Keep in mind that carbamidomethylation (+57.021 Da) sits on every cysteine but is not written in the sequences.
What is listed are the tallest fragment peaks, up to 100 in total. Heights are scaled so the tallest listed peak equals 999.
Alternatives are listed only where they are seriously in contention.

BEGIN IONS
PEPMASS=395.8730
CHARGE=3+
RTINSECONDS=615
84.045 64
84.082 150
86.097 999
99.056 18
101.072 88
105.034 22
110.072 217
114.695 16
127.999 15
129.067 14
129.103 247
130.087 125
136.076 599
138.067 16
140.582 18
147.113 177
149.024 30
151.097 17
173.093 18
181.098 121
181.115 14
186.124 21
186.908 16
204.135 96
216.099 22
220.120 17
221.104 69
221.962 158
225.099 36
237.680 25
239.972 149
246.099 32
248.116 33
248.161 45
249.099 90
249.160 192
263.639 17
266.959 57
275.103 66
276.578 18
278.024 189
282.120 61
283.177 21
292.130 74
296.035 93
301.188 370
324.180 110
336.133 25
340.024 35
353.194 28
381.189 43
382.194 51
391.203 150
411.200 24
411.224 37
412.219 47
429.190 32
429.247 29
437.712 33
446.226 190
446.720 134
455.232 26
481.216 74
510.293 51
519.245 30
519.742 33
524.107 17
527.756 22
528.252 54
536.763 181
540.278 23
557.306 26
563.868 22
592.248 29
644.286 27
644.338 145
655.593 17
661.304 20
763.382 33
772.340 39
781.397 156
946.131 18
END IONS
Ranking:
  LYQHSQQPGK - 0.99
Mods: none | Formula: C52H80N16O16 | Monoisotopic mass: 1184.5938 Da | Precursor mass error: +2.8 ppm | Intensity explained: 71% | Bonds covered: 9 of 9 | Order not shown by the fragments: none
Identified fragments:
147.113	y1
204.135	y2
301.188	y3
151.097	y3²⁺
429.247	y4
557.306	y5
644.338	y6
781.397	y7
391.203	y7²⁺
455.232	y8²⁺
536.763	y9²⁺
129.103	y1-H2O
130.087	y1-NH3
186.124	y2-H2O
283.177	y3-H2O
412.219	y4-NH3
540.278	y5-NH3
763.382	y7-H2O
382.194	y7-H2O²⁺
446.226	y8-H2O²⁺
446.720	y8-NH3²⁺
527.756	y9-H2O²⁺
528.252	y9-NH3²⁺
249.160	a2
216.099	int. SQ
225.099	int. HS
292.130	int. YQ
411.200	int. QQPG
429.190	int. YQH
481.216	int. QHSQ
84.045	immonium Q-NH3
84.082	immonium K-NH3
86.097	immonium L/I
101.072	immonium Q
110.072	immonium H
136.076	immonium Y

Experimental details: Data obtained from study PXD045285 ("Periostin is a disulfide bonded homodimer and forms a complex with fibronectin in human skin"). Sample: Homo sapiens. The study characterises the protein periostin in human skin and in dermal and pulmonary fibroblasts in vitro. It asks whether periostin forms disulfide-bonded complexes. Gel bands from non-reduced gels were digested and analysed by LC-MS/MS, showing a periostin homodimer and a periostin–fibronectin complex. Recorded for this sample: material: pulmonary fibroblasts; fraction: gel band 3; extract: silver-stained gel band, in-gel tryptic digest. Proteins were subjected to digestion with trypsin. For these measurements the instrument was Orbitrap Eclipse and fragmentation was done by HCD.